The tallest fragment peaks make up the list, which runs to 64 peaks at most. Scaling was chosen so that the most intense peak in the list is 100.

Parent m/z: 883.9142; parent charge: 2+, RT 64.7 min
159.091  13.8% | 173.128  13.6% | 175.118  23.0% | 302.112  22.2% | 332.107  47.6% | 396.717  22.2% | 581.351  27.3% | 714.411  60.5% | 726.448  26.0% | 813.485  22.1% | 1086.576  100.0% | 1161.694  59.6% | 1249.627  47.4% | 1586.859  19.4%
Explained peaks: 175.118 [y1] | 714.411 [y6] | 813.485 [y7] | 1086.576 [y10] | 1249.627 [y11] | 332.107 [b3] | 302.112 [internal-DW] | 159.091 [immonium W]
Leading candidate: SEDWYGSEVPLLTDR
Match confidence: 90%
Modifications: none | Calculated monoisotopic mass: 1765.8159 Da | Mass error: -1.2 ppm | Matched intensity: 67%

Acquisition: Derived from Bos taurus. Sample conditions: strain: TBL20 (BL20 infected with Theileria annulata Hissar); material: extracellular vesicles from culture supernatant; treatment: Theileria annulata infection; time: 12 hours conditioning; medium: RPMI with 20% EV-depleted fetal calf serum; extract: ultracentrifugation EV pellet, tryptic digest. The proteins were cleaved with trypsin. Tandem mass spectra were obtained on Q Exactive.